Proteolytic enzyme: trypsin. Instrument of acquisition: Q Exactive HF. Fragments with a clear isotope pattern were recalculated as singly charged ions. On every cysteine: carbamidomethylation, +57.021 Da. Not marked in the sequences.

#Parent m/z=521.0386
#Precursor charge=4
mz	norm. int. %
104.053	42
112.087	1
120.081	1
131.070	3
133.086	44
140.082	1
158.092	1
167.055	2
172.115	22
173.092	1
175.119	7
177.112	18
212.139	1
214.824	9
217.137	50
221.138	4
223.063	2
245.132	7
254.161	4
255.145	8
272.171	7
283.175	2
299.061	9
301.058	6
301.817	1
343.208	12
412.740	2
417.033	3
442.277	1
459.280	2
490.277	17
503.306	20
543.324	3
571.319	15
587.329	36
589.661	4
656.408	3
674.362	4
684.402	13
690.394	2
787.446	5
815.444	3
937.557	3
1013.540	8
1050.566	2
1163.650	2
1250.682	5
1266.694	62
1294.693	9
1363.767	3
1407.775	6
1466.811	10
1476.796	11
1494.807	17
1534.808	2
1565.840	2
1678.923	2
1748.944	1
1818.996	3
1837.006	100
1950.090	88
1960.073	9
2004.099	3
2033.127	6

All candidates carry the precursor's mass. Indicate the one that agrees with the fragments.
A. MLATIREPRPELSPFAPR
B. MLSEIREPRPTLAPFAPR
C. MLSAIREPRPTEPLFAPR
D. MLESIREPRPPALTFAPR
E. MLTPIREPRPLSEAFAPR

Choose A, MLATIREPRPELSPFAPR.

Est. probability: 0.99
Explained peaks:
ion	m/z
y(1)+	175.119
y(2)+	272.171
y(3)+	343.208
y(4)+	490.277
y(5)+	587.329
y(6)+	674.362
y(7)+	787.446
y(9)+	1013.540
y(11)+	1266.694
y(16)+	1837.006
y(17)+	1950.090
b(2)+	245.132
b(7)+	815.444
b(11)+	1294.693
b(12)+	1407.775
b(13)+	1494.807
y(1)-NH3+	158.092
y(2)-H2O+	254.161
y(2)-NH3+	255.145
y(13)-NH3+	1534.808
y(15)-NH3+	1748.944
y(16)-H2O+	1818.996
b(13)-H2O+	1476.796
a(2)+	217.137
a(13)+	1466.811
int AT	173.092
int ATIR	442.277
Imm-M	104.053
Imm-R-NH3	112.087
Imm-F	120.081